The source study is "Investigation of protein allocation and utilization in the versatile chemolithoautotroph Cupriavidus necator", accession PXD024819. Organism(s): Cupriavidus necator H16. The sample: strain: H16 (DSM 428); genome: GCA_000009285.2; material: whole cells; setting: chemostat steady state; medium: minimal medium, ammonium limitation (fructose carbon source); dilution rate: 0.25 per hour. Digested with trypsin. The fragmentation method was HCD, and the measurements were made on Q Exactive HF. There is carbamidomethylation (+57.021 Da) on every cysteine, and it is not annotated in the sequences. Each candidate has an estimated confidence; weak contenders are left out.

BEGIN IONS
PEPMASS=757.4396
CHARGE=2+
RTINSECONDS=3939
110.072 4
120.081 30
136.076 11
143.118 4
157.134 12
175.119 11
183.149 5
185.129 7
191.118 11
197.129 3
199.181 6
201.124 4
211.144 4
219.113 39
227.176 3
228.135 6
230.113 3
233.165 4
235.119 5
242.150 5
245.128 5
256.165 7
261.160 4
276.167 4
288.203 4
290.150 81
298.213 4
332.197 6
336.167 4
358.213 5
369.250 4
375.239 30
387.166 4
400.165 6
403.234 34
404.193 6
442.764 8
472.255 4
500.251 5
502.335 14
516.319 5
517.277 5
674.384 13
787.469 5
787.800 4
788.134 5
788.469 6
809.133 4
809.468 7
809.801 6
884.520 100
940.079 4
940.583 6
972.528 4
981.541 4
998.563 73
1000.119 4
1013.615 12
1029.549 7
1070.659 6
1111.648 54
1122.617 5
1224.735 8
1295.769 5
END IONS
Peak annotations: 175.119 y1+ | 276.167 y2+ | 502.335 y4+ | 674.384 y6+ | 787.469 y7+ | 884.520 y8+ | 442.764 y8++ | 998.563 y9+ | 1111.648 y10+ | 1224.735 y11+ | 1295.769 y12+ | 219.113 b2+ | 290.150 b3+ | 403.234 b4+ | 516.319 b5+ | 981.541 y9-NH3+ | 191.118 a2+ | 375.239 a4+ | 157.134 internal AI-CO | 183.149 internal PI-CO | 185.129 internal AI | 199.181 internal II-CO | 211.144 internal PI | 227.176 internal II | 228.135 internal IN | 256.165 internal AAI | 298.213 internal AII | 369.250 internal AAII | 120.081 immonium F
Putative peptide: FAAIINPIGDLLTR - 99%
Modifications: none
Molecular formula: C70H116N18O19
Theoretical neutral mass: 1512.8664 Da
Precursor mass error: -1.2 ppm
Share of listed intensity explained: 76%
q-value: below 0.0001
Protein: DGQHR domain-containing protein (H16_A3233, Q0K6R3)
Protein positions: 304-317
Organism: Cupriavidus necator
Precursor neutral mass: 1512.865 Da
Residues whose order the peaks leave open: F1-A2, G9-D10